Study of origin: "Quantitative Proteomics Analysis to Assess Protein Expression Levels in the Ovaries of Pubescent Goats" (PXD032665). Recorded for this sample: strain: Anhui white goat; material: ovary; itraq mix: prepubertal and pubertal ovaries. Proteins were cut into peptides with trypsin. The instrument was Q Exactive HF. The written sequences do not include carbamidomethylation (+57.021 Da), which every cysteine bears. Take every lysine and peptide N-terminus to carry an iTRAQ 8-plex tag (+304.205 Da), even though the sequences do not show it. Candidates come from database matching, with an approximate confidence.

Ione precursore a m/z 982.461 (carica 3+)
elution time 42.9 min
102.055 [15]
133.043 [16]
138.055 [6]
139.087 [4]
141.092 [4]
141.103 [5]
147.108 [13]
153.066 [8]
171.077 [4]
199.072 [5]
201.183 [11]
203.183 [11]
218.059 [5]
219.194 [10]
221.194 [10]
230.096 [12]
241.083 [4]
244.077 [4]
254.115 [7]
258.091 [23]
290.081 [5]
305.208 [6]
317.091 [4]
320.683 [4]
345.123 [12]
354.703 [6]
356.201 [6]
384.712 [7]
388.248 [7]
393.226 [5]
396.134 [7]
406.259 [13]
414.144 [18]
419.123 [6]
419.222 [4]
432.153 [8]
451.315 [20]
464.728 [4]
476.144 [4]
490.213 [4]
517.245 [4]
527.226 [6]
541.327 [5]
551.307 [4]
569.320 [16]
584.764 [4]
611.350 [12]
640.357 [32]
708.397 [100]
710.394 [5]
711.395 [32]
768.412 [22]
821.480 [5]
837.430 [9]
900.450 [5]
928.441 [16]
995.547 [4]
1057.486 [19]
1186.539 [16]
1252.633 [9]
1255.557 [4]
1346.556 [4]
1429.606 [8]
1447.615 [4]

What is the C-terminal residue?
K = lysine.

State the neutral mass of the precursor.
2944.361 Da, the result of (m/z minus 1.00728) times 3.

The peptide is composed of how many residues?
20 residues long.

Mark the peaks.
102.055 -> immonium E, 133.043 -> immonium C(cam), 218.059 -> int. GC, 230.096 -> int. PC-28, 258.091 -> int. PC, 290.081 -> int. CE, 305.208 -> tag ion, 345.123 -> int. PCS, 354.703 -> y3^2, 406.259 -> b1, 419.123 -> int. CEE, 432.153 -> int. PCSS, 451.315 -> y1, 476.144 -> int. GCEE, 541.327 -> a2, 551.307 -> b2-18, 569.320 -> b2, 611.350 -> y2, 640.357 -> b3, 708.397 -> y3, 711.395 -> b4, 768.412 -> b5, 821.480 -> y4, 900.450 -> a6, 928.441 -> b6, 995.547 -> y6, 1057.486 -> b7, 1186.539 -> b8, 1252.633 -> y8, 1346.556 -> b9, 1429.606 -> b10-18, 1447.615 -> b10

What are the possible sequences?
  TYAAGCEECTVFPCSSIPCK (prob. 99%)

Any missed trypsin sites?
The peptide contains none.